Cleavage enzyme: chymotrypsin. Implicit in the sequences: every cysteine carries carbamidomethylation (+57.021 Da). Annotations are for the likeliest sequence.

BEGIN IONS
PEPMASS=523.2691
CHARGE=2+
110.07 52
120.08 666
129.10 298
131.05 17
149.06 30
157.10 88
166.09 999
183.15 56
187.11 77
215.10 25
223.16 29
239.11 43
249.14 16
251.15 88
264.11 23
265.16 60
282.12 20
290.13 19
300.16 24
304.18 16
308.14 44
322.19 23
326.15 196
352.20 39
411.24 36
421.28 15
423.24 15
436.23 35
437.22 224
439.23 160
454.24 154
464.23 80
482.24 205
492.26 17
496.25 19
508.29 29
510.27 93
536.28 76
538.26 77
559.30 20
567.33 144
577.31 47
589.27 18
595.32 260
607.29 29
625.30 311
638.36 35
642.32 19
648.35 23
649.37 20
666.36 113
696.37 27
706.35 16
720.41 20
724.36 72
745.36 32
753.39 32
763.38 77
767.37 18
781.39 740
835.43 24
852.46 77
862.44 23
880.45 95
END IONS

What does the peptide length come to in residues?
10 residues long.

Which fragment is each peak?
166.09 = y1 +F; 265.16 = y2 +V; 157.10 = b2 +GV; 482.24 = b5 +STH; 595.32 = b6 +L; 666.36 = b7 +A; 781.39 = b8 +D; 880.45 = b9 +V; 464.23 = b5-H2O; 577.31 = b6-H2O; 648.35 = b7-H2O; 763.38 = b8-H2O; 862.44 = b9-H2O; 129.10 = a2; 454.24 = a5; 567.33 = a6; 638.36 = a7; 753.39 = a8; 852.46 = a9; 187.11 = VS internal; 215.10 = DV internal; 223.16 = HL-CO internal; 239.11 = TH internal; 251.15 = HL internal; 300.16 = LAD internal; 308.14 = STH-H2O internal; 322.19 = HLA internal; 326.15 = STH internal; 352.20 = THL internal; 423.24 = THLA internal; 437.22 = HLAD internal; 439.23 = STHL internal; 110.07 = immonium H; 120.08 = immonium F

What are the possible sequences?
GVSTHLADVF
Assignment confidence: secure
Close rivals: none found

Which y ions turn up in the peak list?
y1 and y2.

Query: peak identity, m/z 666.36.
Identity of m/z 666.36: b7 - the first 7 residues (GVSTHLA), charge 1+.

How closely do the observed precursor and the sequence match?
Theoretical m/z 523.2693; mass error -0.3 ppm.